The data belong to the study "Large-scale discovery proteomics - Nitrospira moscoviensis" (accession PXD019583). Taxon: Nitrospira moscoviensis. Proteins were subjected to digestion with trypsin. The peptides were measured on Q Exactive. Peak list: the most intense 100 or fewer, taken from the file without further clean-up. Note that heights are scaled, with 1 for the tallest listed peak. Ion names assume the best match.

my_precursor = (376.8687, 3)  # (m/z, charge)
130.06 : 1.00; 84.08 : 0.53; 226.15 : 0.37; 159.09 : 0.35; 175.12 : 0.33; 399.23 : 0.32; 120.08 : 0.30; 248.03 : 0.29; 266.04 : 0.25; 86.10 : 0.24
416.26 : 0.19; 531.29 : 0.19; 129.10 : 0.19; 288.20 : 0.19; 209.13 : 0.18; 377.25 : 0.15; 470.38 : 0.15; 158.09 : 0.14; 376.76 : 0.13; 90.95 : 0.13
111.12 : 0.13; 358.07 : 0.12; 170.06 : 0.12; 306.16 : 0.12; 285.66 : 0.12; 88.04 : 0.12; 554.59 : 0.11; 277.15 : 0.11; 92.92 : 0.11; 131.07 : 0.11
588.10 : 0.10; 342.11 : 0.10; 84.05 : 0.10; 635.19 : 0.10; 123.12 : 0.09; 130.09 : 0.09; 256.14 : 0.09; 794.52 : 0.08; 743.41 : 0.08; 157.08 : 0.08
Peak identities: 175.12 -> y1 +R | 288.20 -> y2 +I | 416.26 -> y3 +Q | 531.29 -> y4 +D | 226.15 -> b2 +KP | 158.09 -> y1-NH3 | 399.23 -> y3-NH3 | 209.13 -> b2-NH3 | 84.05 -> Imm-Q-NH3 | 84.08 -> Imm-K-NH3 | 86.10 -> Imm-L/I | 88.04 -> Imm-D | 159.09 -> Imm-W
Rank 1: KPWWDQIR (secure)
Modified residues: none | Chemical formula: C54H77N15O12 | Calculated monoisotopic mass: 1127.5876 Da | Precursor error: -3.0 ppm | Explained intensity: 42% | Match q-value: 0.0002 | Protein match: Acetolactate synthase (ilvI, A0A0K2G8J7) | Protein positions: 345-352 | Species: Nitrospira moscoviensis | Observed mass: 1127.584 Da